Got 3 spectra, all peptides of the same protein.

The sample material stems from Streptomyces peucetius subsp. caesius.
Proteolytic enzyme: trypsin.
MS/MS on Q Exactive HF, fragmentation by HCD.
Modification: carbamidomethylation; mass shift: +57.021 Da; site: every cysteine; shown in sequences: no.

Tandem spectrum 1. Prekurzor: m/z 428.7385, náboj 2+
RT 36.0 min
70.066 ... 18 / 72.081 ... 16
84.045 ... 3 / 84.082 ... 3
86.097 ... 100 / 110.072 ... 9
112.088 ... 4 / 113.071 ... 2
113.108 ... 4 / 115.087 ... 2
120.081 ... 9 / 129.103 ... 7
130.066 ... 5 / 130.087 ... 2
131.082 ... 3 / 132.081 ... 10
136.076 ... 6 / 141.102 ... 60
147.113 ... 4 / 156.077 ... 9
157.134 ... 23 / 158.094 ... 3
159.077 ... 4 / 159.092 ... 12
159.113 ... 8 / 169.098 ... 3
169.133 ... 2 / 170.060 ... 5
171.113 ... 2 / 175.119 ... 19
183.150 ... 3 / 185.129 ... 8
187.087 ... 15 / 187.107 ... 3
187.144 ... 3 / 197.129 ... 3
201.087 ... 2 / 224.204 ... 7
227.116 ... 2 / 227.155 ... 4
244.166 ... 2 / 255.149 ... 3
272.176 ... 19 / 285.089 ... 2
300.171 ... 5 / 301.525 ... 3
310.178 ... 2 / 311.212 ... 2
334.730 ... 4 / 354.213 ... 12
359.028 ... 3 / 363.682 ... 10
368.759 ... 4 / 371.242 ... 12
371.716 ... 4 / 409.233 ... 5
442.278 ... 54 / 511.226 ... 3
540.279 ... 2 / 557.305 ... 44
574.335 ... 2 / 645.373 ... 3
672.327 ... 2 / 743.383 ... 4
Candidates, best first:
1. LWDAPVR 99%
Peak identities:
70.066 ... 18 P immonium / 72.081 ... 16 V immonium
84.045 ... 3 n/a / 84.082 ... 3 n/a
86.097 ... 100 L/I immonium / 110.072 ... 9 n/a
112.088 ... 4 R-NH3 immonium / 113.071 ... 2 n/a
113.108 ... 4 n/a / 115.087 ... 2 n/a
120.081 ... 9 n/a / 129.103 ... 7 n/a
130.066 ... 5 n/a / 130.087 ... 2 n/a
131.082 ... 3 n/a / 132.081 ... 10 n/a
136.076 ... 6 n/a / 141.102 ... 60 internal AP-CO
147.113 ... 4 n/a / 156.077 ... 9 n/a
157.134 ... 23 n/a / 158.094 ... 3 y1-NH3
159.077 ... 4 n/a / 159.092 ... 12 W immonium
159.113 ... 8 n/a / 169.098 ... 3 internal AP
169.133 ... 2 internal PV-CO / 170.060 ... 5 n/a
171.113 ... 2 n/a / 175.119 ... 19 y1
183.150 ... 3 n/a / 185.129 ... 8 n/a
187.087 ... 15 n/a / 187.107 ... 3 n/a
187.144 ... 3 n/a / 197.129 ... 3 internal PV
201.087 ... 2 n/a / 224.204 ... 7 n/a
227.116 ... 2 n/a / 227.155 ... 4 n/a
244.166 ... 2 n/a / 255.149 ... 3 n/a
272.176 ... 19 a2 / 285.089 ... 2 n/a
300.171 ... 5 b2 / 301.525 ... 3 n/a
310.178 ... 2 n/a / 311.212 ... 2 n/a
334.730 ... 4 n/a / 354.213 ... 12 y3-NH3
359.028 ... 3 n/a / 363.682 ... 10 y6-NH3^2
368.759 ... 4 n/a / 371.242 ... 12 y3
371.716 ... 4 n/a / 409.233 ... 5 n/a
442.278 ... 54 y4 / 511.226 ... 3 n/a
540.279 ... 2 y5-NH3 / 557.305 ... 44 y5
574.335 ... 2 n/a / 645.373 ... 3 n/a
672.327 ... 2 n/a / 743.383 ... 4 y6

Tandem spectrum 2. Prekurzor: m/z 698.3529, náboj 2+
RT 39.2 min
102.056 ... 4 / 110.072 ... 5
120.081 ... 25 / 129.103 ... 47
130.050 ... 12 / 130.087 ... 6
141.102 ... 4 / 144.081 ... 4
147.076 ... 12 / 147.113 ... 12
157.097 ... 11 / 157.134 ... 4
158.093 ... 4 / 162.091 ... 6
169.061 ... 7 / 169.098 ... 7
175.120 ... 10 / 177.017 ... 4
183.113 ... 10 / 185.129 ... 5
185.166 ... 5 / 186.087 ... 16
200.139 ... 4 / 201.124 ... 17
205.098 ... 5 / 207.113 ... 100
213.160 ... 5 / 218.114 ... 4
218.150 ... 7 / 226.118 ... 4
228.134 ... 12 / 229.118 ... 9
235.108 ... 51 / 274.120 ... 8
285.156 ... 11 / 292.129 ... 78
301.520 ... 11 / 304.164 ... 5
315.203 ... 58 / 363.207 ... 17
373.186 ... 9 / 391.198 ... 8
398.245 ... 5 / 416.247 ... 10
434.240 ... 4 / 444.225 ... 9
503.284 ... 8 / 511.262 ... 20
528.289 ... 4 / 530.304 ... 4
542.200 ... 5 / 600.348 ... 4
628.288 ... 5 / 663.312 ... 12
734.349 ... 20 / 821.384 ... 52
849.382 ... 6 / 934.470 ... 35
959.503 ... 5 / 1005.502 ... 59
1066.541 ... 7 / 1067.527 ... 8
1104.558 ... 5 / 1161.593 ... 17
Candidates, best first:
1. SFGVALSACSTPAK 99%
Peak identities:
102.056 ... 4 n/a / 110.072 ... 5 n/a
120.081 ... 25 F immonium / 129.103 ... 47 y1-H2O
130.050 ... 12 n/a / 130.087 ... 6 y1-NH3
141.102 ... 4 internal PA-CO / 144.081 ... 4 n/a
147.076 ... 12 n/a / 147.113 ... 12 y1
157.097 ... 11 internal GV / 157.134 ... 4 internal AL-CO
158.093 ... 4 n/a / 162.091 ... 6 n/a
169.061 ... 7 n/a / 169.098 ... 7 internal PA
175.120 ... 10 n/a / 177.017 ... 4 n/a
183.113 ... 10 n/a / 185.129 ... 5 internal AL
185.166 ... 5 n/a / 186.087 ... 16 n/a
200.139 ... 4 y2-H2O / 201.124 ... 17 y2-NH3
205.098 ... 5 internal FG / 207.113 ... 100 a2
213.160 ... 5 n/a / 218.114 ... 4 n/a
218.150 ... 7 y2 / 226.118 ... 4 n/a
228.134 ... 12 internal GVA / 229.118 ... 9 n/a
235.108 ... 51 b2 / 274.120 ... 8 b3-H2O
285.156 ... 11 n/a / 292.129 ... 78 b3
301.520 ... 11 n/a / 304.164 ... 5 internal FGV
315.203 ... 58 y3 / 363.207 ... 17 n/a
373.186 ... 9 b4-H2O / 391.198 ... 8 b4
398.245 ... 5 y4-H2O / 416.247 ... 10 y4
434.240 ... 4 n/a / 444.225 ... 9 b5-H2O
503.284 ... 8 y5 / 511.262 ... 20 n/a
528.289 ... 4 n/a / 530.304 ... 4 n/a
542.200 ... 5 n/a / 600.348 ... 4 n/a
628.288 ... 5 n/a / 663.312 ... 12 y6
734.349 ... 20 y7 / 821.384 ... 52 y8
849.382 ... 6 n/a / 934.470 ... 35 y9
959.503 ... 5 n/a / 1005.502 ... 59 y10
1066.541 ... 7 n/a / 1067.527 ... 8 n/a
1104.558 ... 5 y11 / 1161.593 ... 17 y12

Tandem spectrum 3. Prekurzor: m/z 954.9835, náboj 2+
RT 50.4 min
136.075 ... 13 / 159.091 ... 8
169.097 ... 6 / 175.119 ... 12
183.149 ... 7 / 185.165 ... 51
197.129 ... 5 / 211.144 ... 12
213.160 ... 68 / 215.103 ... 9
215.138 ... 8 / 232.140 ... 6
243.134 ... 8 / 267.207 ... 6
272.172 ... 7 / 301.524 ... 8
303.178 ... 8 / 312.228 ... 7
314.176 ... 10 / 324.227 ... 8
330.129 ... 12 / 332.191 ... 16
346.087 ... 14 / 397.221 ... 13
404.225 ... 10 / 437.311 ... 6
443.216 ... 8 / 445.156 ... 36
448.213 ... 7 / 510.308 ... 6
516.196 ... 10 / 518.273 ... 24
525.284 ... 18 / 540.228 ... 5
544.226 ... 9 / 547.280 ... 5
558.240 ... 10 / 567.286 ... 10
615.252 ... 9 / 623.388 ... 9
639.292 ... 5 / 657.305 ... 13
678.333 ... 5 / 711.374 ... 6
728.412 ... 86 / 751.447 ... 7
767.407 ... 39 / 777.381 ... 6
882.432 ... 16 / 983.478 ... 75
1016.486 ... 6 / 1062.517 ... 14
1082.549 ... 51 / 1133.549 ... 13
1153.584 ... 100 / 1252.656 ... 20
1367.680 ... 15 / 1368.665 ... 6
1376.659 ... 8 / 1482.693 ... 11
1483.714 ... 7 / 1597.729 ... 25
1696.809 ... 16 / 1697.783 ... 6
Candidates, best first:
1. VLVDDDVAVTDSLYTAGR 99%
Peak identities:
136.075 ... 13 Y immonium / 159.091 ... 8 n/a
169.097 ... 6 n/a / 175.119 ... 12 y1
183.149 ... 7 n/a / 185.165 ... 51 a2
197.129 ... 5 n/a / 211.144 ... 12 n/a
213.160 ... 68 b2 / 215.103 ... 9 internal VD
215.138 ... 8 n/a / 232.140 ... 6 y2
243.134 ... 8 n/a / 267.207 ... 6 n/a
272.172 ... 7 n/a / 301.524 ... 8 n/a
303.178 ... 8 y3 / 312.228 ... 7 b3
314.176 ... 10 n/a / 324.227 ... 8 n/a
330.129 ... 12 internal VDD / 332.191 ... 16 n/a
346.087 ... 14 internal DDD / 397.221 ... 13 n/a
404.225 ... 10 y4 / 437.311 ... 6 n/a
443.216 ... 8 internal LVDD / 445.156 ... 36 internal VDDD
448.213 ... 7 n/a / 510.308 ... 6 n/a
516.196 ... 10 n/a / 518.273 ... 24 n/a
525.284 ... 18 n/a / 540.228 ... 5 n/a
544.226 ... 9 n/a / 547.280 ... 5 n/a
558.240 ... 10 n/a / 567.286 ... 10 y5
615.252 ... 9 n/a / 623.388 ... 9 n/a
639.292 ... 5 b6-H2O / 657.305 ... 13 b6
678.333 ... 5 n/a / 711.374 ... 6 n/a
728.412 ... 86 n/a / 751.447 ... 7 n/a
767.407 ... 39 y7 / 777.381 ... 6 n/a
882.432 ... 16 y8 / 983.478 ... 75 y9
1016.486 ... 6 n/a / 1062.517 ... 14 n/a
1082.549 ... 51 y10 / 1133.549 ... 13 n/a
1153.584 ... 100 y11 / 1252.656 ... 20 y12
1367.680 ... 15 y13 / 1368.665 ... 6 n/a
1376.659 ... 8 n/a / 1482.693 ... 11 y14
1483.714 ... 7 n/a / 1597.729 ... 25 y15
1696.809 ... 16 y16 / 1697.783 ... 6 n/a

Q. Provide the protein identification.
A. Dihydroxyacetone kinase subunit DhaK (dhaK, A0ABY6I3V5).

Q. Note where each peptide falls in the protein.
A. VLVDDDVAVTDSLYTAGR (130-147), SFGVALSACSTPAK (186-199), LWDAPVR (316-322).

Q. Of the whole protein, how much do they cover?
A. 12% coverage, from 39 of 330 residues.